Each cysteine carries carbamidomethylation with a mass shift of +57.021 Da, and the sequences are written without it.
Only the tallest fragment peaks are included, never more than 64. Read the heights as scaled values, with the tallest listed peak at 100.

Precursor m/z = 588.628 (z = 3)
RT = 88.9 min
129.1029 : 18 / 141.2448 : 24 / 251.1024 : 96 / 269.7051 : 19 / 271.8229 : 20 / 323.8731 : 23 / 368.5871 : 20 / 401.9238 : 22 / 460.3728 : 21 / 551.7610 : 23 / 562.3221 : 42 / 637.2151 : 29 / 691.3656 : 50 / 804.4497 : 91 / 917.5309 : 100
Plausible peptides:
- DYDENPLIIESGTGIK (very likely)
Mods: none
Calculated monoisotopic mass: 1762.8625 Da
Bond coverage: 5 of 15
Protein's organism: Bacillus subtilis
Neutral mass: 1762.862 Da
Fragment assignments:
- 562.3221: y6+
- 691.3656: y7+
- 804.4497: y8+
- 917.5309: y9+
- 637.2151: b5+
- 129.1029: y1-H2O+
- 251.1024: a2+

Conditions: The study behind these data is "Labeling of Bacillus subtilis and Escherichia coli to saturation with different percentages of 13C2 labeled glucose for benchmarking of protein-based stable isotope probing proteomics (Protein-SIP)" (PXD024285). Species listed for the study: Escherichia coli and Bacillus subtilis subsp. subtilis 6051-HGW. Proteins were cut into peptides with trypsin. Which instrument and fragmentation? Q Exactive Plus and HCD.